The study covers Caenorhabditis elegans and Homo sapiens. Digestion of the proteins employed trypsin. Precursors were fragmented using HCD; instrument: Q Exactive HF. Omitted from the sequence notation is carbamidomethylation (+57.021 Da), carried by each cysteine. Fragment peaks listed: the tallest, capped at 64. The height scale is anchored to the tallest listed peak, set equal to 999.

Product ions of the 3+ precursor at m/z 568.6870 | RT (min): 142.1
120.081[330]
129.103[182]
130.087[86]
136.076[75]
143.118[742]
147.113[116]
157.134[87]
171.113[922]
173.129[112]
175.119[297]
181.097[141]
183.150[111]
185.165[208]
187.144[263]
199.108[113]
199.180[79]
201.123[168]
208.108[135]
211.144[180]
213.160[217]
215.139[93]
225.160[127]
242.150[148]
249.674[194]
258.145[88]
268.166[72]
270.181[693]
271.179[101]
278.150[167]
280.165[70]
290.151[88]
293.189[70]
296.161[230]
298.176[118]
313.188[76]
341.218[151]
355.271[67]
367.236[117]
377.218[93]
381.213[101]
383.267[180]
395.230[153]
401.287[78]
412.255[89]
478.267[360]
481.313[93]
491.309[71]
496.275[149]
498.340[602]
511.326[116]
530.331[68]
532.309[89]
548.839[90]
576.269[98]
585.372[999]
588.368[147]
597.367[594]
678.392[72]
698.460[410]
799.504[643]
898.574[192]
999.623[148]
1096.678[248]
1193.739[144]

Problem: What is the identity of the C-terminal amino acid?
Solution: Arginine (R)

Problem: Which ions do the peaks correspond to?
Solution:
- y1 +R, 175.119
- y3 +LI, 401.287
- y4 +P, 498.340
- y4++, 249.674
- y5 +S, 585.372
- y5++, 293.189
- y6 +I, 698.460
- y7 +T, 799.504
- y8 +V, 898.574
- y9 +T, 999.623
- y10 +P, 1096.678
- y10++, 548.839
- y11++ +P, 597.367
- b2 +AV, 171.113
- b3 +V, 270.181
- b4 +L, 383.267
- b5 +Q, 511.326
- y2-NH3, 271.179
- y4-NH3, 481.313
- y6-NH3++, 341.218
- y9-H2O++, 491.309
- y11-H2O++, 588.368
- a2, 143.118
- a4, 355.271
- internal TV-CO, 173.129
- internal PT-H2O, 181.097
- internal PL-CO, 183.150
- internal VL-CO, 185.165
- internal TI-CO, 187.144
- internal PT, 199.108
- internal TV, 201.123
- internal PL, 211.144
- internal VL, 213.160
- internal TI, 215.139
- internal LQ, 242.150
- internal PPT-H2O, 278.150
- internal PTV-H2O, 280.165
- internal PPT, 296.161
- internal PTV, 298.176
- internal PPTV, 395.230
- internal PPTVT, 496.275

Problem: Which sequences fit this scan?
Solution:
1. AVVLQPPTVTISPLIR [confident, 99%]

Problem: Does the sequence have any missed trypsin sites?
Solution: The peptide contains none.

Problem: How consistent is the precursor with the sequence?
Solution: Error in ppm: +2.7 (calculated m/z 568.6855).

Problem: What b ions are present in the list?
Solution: b2, b3, b4 and b5.